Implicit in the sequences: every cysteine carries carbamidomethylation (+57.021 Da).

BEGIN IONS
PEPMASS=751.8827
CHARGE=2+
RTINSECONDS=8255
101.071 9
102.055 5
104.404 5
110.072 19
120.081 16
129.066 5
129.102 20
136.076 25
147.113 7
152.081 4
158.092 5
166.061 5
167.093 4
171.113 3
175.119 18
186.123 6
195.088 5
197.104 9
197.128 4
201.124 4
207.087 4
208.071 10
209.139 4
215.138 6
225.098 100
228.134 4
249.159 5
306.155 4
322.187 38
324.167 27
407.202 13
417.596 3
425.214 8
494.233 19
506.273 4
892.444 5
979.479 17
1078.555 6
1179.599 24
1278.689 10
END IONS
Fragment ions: 110.072 is H immonium, 120.081 is F immonium, 158.092 is y1-NH3, 175.119 is y1, 197.104 is a2, 201.124 is internal VT, 207.087 is b2-H2O, 225.098 is b2, 306.155 is b3-H2O, 322.187 is y2, 324.167 is b3, 407.202 is b4-H2O, 425.214 is b4, 494.233 is y4, 506.273 is b5-H2O, 892.444 is y8, 979.479 is y9, 1078.555 is y10, 1179.599 is y11
Sequence: SHVTVSAIVDGDFR
Posterior probability: 99%
Competing matches: none
Elemental formula: C65H103N19O22
Theoretical neutral mass: 1501.7525 Da
Error: -1.1 ppm
Bond coverage: 8 of 13
Order taken from the database: S1-H2, A7-D10, G11-D12

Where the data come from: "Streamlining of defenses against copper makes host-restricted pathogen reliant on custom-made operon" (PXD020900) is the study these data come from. Sample source (organism): Bordetella bronchiseptica. French press lysis; ultracentrifugation into soluble and insoluble fractions; short SDS-PAGE stacking, one gel slice per sample, in-gel trypsin digestion; nanoLC C18 500 mm, 170 min gradient; Q Exactive HCD top-15 DDA. Sample details: material: cells; medium: Stainer-Scholte medium. Enzyme used for proteolysis: trypsin. Data were collected on Q Exactive.